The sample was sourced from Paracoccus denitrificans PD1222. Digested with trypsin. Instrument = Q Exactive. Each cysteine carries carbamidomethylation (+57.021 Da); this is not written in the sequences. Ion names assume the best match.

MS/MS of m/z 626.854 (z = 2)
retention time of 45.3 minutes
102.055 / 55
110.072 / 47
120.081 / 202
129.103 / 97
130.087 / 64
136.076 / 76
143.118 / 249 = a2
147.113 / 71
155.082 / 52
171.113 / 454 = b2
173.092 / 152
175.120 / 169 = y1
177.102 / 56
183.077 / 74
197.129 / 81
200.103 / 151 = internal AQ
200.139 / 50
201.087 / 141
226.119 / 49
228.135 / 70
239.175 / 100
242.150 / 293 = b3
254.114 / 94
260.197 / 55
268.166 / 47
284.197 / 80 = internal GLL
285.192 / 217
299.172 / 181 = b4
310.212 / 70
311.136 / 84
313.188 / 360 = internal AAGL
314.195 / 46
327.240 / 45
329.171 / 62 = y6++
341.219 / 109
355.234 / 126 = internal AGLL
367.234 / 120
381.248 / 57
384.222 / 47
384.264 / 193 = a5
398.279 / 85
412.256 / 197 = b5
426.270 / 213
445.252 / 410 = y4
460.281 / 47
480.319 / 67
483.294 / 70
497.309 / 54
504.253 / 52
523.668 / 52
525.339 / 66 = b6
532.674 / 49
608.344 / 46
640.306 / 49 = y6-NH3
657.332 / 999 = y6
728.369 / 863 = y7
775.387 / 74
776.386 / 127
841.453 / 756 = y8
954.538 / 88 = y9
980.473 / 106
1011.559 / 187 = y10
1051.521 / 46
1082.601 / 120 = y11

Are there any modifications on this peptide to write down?
No reportable modification.

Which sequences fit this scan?
VAAGLLAPDAAQR - 99%

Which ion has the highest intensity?
You are looking at y6 at m/z 657.332, which corresponds to the last 6 residues (PDAAQR), charge 1+.

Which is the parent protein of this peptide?
AFG1-family ATPase (Pden_1989, A1B3I7), residues 12 to 24.

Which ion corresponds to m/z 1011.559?
The peak at m/z 1011.559 belongs to y10, i.e. the last 10 residues (GLLAPDAAQR), charge 1+.

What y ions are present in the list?
y1, y4, y6, y7, y8, y9, y10 and y11.